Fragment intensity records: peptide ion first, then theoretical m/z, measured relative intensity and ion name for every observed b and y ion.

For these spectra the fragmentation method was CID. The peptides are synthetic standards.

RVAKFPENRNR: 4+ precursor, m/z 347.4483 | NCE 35
149.093 / 1 "y3+++"
164.111 / 1 "b3++"
175.119 / 10 "y1"
187.107 / 1 "y4+++"
201.464 / 2 "b5+++"
223.135 / 1 "y3++"
228.158 / 19 "b4++"
230.121 / 1 "y5+++"
256.177 / 13 "b2"
262.472 / 145 "y6+++"
276.829 / 3 "b7+++"
280.157 / 282 "y4++"
289.162 / 4 "y2"
301.692 / 273 "b5++"
311.495 / 250 "y7+++"
327.214 / 82 "b3"
344.678 / 1 "y5++"
350.219 / 1 "b6++"
354.193 / 4 "y8+++"
366.877 / 2 "b9+++"
377.872 / 2 "y9+++"
393.204 / 1000 "y6++"
404.891 / 21 "b10+++"
410.895 / 14 "y10+++"
414.740 / 80 "b7++"
455.309 / 157 "b4"
466.738 / 233 "y7++"
471.761 / 17 "b8++"
530.786 / 6 "y8++"
549.812 / 1 "b9++"
559.306 / 1 "y4"
566.305 / 7 "y9++"
602.377 / 16 "b5"
615.839 / 1 "y10++"
688.349 / 1 "y5"

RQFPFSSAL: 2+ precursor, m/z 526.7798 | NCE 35
203.139 / 102 "y2"
265.148 / 7 "b4++"
285.167 / 33 "b2"
290.171 / 74 "y3"
377.203 / 78 "y4"
382.198 / 34 "b6++"
425.714 / 100 "b7++"
432.235 / 287 "b3"
461.233 / 1000 "b8++"
621.324 / 263 "y6"
676.357 / 100 "b5"
763.389 / 142 "b6"
768.393 / 43 "y7"
850.421 / 227 "b7"
896.451 / 2 "y8"
921.458 / 300 "b8"

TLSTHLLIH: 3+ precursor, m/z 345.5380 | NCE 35
156.077 / 15 "y1"
191.626 / 1 "y3++"
215.139 / 118 "b2"
248.168 / 5 "y4++"
269.161 / 3 "y2"
270.642 / 7 "b5++"
302.171 / 2 "b3"
316.698 / 32 "y5++"
327.184 / 16 "b6++"
367.221 / 11 "y6++"
382.245 / 10 "y3"
383.727 / 4 "b7++"
403.219 / 1 "b4"
410.737 / 1000 "y7++"
440.269 / 2 "b8++"
467.279 / 40 "y8++"
495.329 / 11 "y4"
540.278 / 1 "b5"
632.388 / 3 "y5"
653.362 / 1 "b6"
766.446 / 1 "b7"
820.468 / 1 "y7"

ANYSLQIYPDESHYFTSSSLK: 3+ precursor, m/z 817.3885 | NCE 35
260.197 / 2 "y2"
261.150 / 4 "y5++"
347.229 / 11 "y3"
349.151 / 36 "b3"
385.208 / 10 "y7++"
434.261 / 4 "y4"
436.183 / 37 "b4"
521.293 / 23 "y5"
535.269 / 17 "y9++"
549.267 / 127 "b5"
578.785 / 42 "y10++"
622.341 / 14 "y6"
643.307 / 105 "y11++"
677.325 / 50 "b6"
700.820 / 52 "y12++"
769.409 / 40 "y7"
790.409 / 120 "b7"
830.878 / 1000 "y14++"
914.912 / 7 "b15++"
932.472 / 39 "y8"
953.473 / 55 "b8"
965.436 / 12 "b16++"
1008.952 / 123 "b17++"
1052.468 / 126 "b18++"
1069.531 / 9 "y9"
1095.984 / 7 "b19++"
1152.526 / 11 "b20++"
1156.563 / 10 "y10"
1165.552 / 15 "b10"
1285.606 / 13 "y11"
1294.595 / 4 "b11"
1400.633 / 3 "y12"
1497.686 / 37 "y13"
1660.749 / 5 "y14"

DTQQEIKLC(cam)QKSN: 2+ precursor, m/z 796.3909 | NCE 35
345.140 / 24 "b3"
348.188 / 93 "y3"
375.184 / 3 "y6++"
422.214 / 4 "b7++"
439.232 / 19 "y7++"
473.199 / 88 "b4"
476.246 / 58 "y4"
495.774 / 14 "y8++"
558.771 / 32 "b9++"
560.295 / 6 "y9++"
602.242 / 404 "b5"
622.801 / 36 "b10++"
624.324 / 70 "y10++"
636.277 / 292 "y5"
686.848 / 98 "b11++"
688.354 / 113 "y11++"
715.326 / 308 "b6"
730.364 / 1000 "b12++"
738.877 / 976 "y12++"
749.361 / 324 "y6"
843.421 / 57 "b7"
877.456 / 556 "y7"
956.505 / 427 "b8"
990.540 / 352 "y8"
1116.535 / 210 "b9"
1119.583 / 197 "y9"
1244.594 / 275 "b10"
1247.641 / 72 "y10"
1372.689 / 79 "b11"
1375.700 / 4 "y11"
1459.721 / 1 "b12"

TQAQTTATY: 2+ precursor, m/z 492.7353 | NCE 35
182.081 / 624 "y1"
230.114 / 83 "b2"
283.129 / 551 "y2"
301.151 / 51 "b3"
354.166 / 343 "y3"
429.209 / 347 "b4"
455.214 / 360 "y4"
530.257 / 404 "b5"
556.261 / 344 "y5"
631.305 / 399 "b6"
684.320 / 243 "y6"
702.342 / 467 "b7"
755.357 / 28 "y7"
803.389 / 1000 "b8"

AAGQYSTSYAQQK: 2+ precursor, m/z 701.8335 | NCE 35
200.103 / 4 "b3"
275.171 / 77 "y2"
328.162 / 133 "b4"
403.230 / 132 "y3"
413.209 / 1 "y7++"
474.267 / 439 "y4"
491.225 / 272 "b5"
538.256 / 24 "y9++"
578.257 / 81 "b6"
602.286 / 74 "y10++"
630.796 / 335 "y11++"
637.330 / 259 "y5"
666.315 / 50 "y12++"
679.305 / 65 "b7"
724.362 / 396 "y6"
766.337 / 55 "b8"
825.410 / 411 "y7"
912.442 / 1000 "y8"
929.400 / 95 "b9"
1000.437 / 123 "b10"
1075.505 / 739 "y9"
1128.496 / 120 "b11"
1203.564 / 9 "y10"
1256.554 / 81 "b12"
1260.585 / 37 "y11"
1331.623 / 1 "y12"

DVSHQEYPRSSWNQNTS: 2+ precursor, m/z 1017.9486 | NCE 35
302.135 / 1 "b3"
321.140 / 2 "y3"
439.194 / 96 "b4"
449.199 / 14 "y4"
540.247 / 5 "y9++"
556.760 / 3 "b9++"
563.242 / 25 "y5"
567.252 / 171 "b5"
600.276 / 5 "b10++"
670.305 / 5 "y11++"
696.295 / 340 "b6"
734.826 / 2 "y12++"
736.831 / 25 "b12++"
749.321 / 26 "y6"
793.853 / 60 "b13++"
798.856 / 44 "y13++"
836.353 / 40 "y7"
857.882 / 454 "b14++"
859.358 / 750 "b7"
867.385 / 396 "y14++"
910.901 / 409 "y15++"
914.904 / 517 "b15++"
923.385 / 25 "y8"
956.411 / 385 "b8"
960.435 / 344 "y16++"
965.427 / 526 "b16++"
1079.486 / 57 "y9"
1112.512 / 72 "b9"
1176.539 / 1000 "y10"
1199.544 / 52 "b10"
1286.576 / 56 "b11"
1339.603 / 403 "y11"
1468.645 / 240 "y12"
1472.655 / 113 "b12"
1586.698 / 80 "b13"
1596.704 / 177 "y13"
1714.757 / 17 "b14"
1733.763 / 9 "y14"
1820.795 / 6 "y15"
1828.800 / 1 "b15"

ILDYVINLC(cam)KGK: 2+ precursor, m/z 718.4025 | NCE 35
204.134 / 13 "y2"
227.175 / 51 "b2"
332.229 / 61 "y3"
342.202 / 237 "b3"
360.197 / 9 "y6++"
416.739 / 18 "y7++"
466.273 / 31 "y8++"
492.260 / 292 "y4"
505.266 / 81 "b4"
547.805 / 317 "y9++"
604.334 / 256 "b5"
605.318 / 837 "y10++"
605.344 / 837 "y5"
645.350 / 6 "b11++"
661.860 / 329 "y11++"
831.461 / 67 "b7"
832.471 / 1000 "y7"
931.539 / 460 "y8"
944.545 / 78 "b8"
1094.603 / 196 "y9"
1104.576 / 25 "b9"
1209.630 / 385 "y10"
1232.671 / 24 "b10"
1289.692 / 39 "b11"
1322.714 / 15 "y11"

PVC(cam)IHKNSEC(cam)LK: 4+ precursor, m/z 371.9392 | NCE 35
147.113 / 74 "y1"
197.128 / 54 "b2"
210.617 / 18 "y3++"
245.804 / 48 "b6+++"
260.197 / 137 "y2"
275.139 / 11 "y4++"
283.818 / 33 "b7+++"
293.485 / 6 "y7+++"
304.155 / 67 "b5++"
312.829 / 76 "b8+++"
318.655 / 48 "y5++"
339.171 / 52 "y8+++"
355.843 / 166 "b9+++"
357.159 / 67 "b3"
368.202 / 1 "b6++"
375.676 / 2 "y6++"
376.866 / 29 "y9+++"
409.187 / 137 "b10+++"
420.228 / 382 "y3"
425.224 / 93 "b7++"
430.209 / 419 "y10+++"
439.724 / 157 "y7++"
446.881 / 183 "b11+++"
463.232 / 1000 "y11+++"
468.740 / 16 "b8++"
470.243 / 29 "b4"
508.253 / 193 "y8++"
533.261 / 45 "b9++"
549.270 / 56 "y4"
564.795 / 152 "y9++"
607.302 / 24 "b5"
613.276 / 94 "b10++"
636.302 / 63 "y5"
644.810 / 121 "y10++"
669.818 / 3 "b11++"
735.397 / 3 "b6"
750.345 / 21 "y6"
849.440 / 1 "b7"
878.440 / 6 "y7"
1015.499 / 1 "y8"
1065.515 / 1 "b9"
1128.583 / 1 "y9"

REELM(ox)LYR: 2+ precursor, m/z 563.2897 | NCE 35
175.119 / 378 "y1"
286.151 / 251 "b2"
338.160 / 157 "b5++"
338.182 / 157 "y2"
356.197 / 15 "y5++"
394.702 / 12 "b6++"
415.194 / 1000 "b3"
451.266 / 100 "y3"
476.234 / 39 "b7++"
485.239 / 26 "y7++"
528.278 / 189 "b4"
598.302 / 12 "y4"
675.313 / 429 "b5"
711.386 / 756 "y5"
788.397 / 827 "b6"
840.428 / 337 "y6"
951.460 / 862 "b7"
969.471 / 614 "y7"

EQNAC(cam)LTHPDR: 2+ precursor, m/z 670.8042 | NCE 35
258.108 / 35 "b2"
290.146 / 33 "y2"
313.156 / 1 "y5++"
372.151 / 16 "b3"
387.199 / 1000 "y3"
443.188 / 35 "b4"
449.714 / 20 "y7++"
485.232 / 43 "y8++"
524.258 / 479 "y4"
526.235 / 28 "b9++"
542.254 / 144 "y9++"
603.219 / 39 "b5"
606.283 / 143 "y10++"
625.305 / 358 "y5"
716.303 / 29 "b6"
738.389 / 194 "y6"
817.351 / 47 "b7"
898.420 / 266 "y7"
954.410 / 410 "b8"
969.457 / 129 "y8"
1051.463 / 10 "b9"
1083.500 / 178 "y9"
1166.490 / 100 "b10"
1211.559 / 1 "y10"

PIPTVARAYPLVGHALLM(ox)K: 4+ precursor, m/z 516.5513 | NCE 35
147.113 / 3 "y1"
204.120 / 2 "y3++"
211.144 / 1000 "b2"
243.476 / 15 "y6+++"
262.483 / 8 "y7+++"
294.148 / 35 "y2"
295.506 / 8 "y8+++"
296.180 / 13 "y5++"
308.197 / 5 "b3"
333.200 / 15 "y9+++"
364.710 / 123 "y6++"
365.551 / 16 "y10+++"
368.229 / 15 "b7++"
393.221 / 99 "y7++"
407.232 / 50 "y3"
409.245 / 11 "b4"
442.755 / 49 "y8++"
443.585 / 27 "y12+++"
485.279 / 150 "b9++"
495.618 / 75 "y13+++"
499.297 / 183 "y9++"
508.313 / 92 "b5"
520.316 / 30 "y4"
533.806 / 36 "b10++"
547.823 / 66 "y10++"
552.320 / 72 "y15+++"
586.003 / 66 "y16+++"
590.348 / 55 "b11++"
591.353 / 201 "y5"
618.354 / 77 "y17+++"
629.355 / 12 "y11++"
639.882 / 73 "b12++"
656.048 / 331 "y18+++"
664.873 / 40 "y12++"
668.393 / 108 "b13++"
728.412 / 38 "y6"
735.451 / 7 "b7"
772.441 / 15 "b15++"
778.443 / 10 "y14++"
785.434 / 121 "y7"
806.488 / 16 "b8"
827.977 / 41 "y15++"
828.983 / 10 "b16++"
878.501 / 11 "y16++"
884.502 / 61 "y8"
885.525 / 36 "b17++"
969.552 / 19 "b9"
997.586 / 8 "y9"
1094.639 / 2 "y10"
1335.778 / 1 "b13"

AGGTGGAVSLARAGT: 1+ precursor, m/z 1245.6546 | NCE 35
401.178 / 19 "b6"
404.225 / 23 "y4"
472.215 / 33 "b7"
475.262 / 37 "y5"
571.283 / 41 "b8"
588.346 / 84 "y6"
658.315 / 34 "b9"
675.378 / 102 "y7"
771.400 / 55 "b10"
774.447 / 58 "y8"
842.437 / 79 "b11"
845.484 / 95 "y9"
902.505 / 173 "y10"
959.527 / 271 "y11"
998.538 / 1000 "b12"
1060.575 / 95 "y12"
1069.575 / 189 "b13"
1117.596 / 440 "y13"
1126.596 / 526 "b14"
1174.617 / 75 "y14"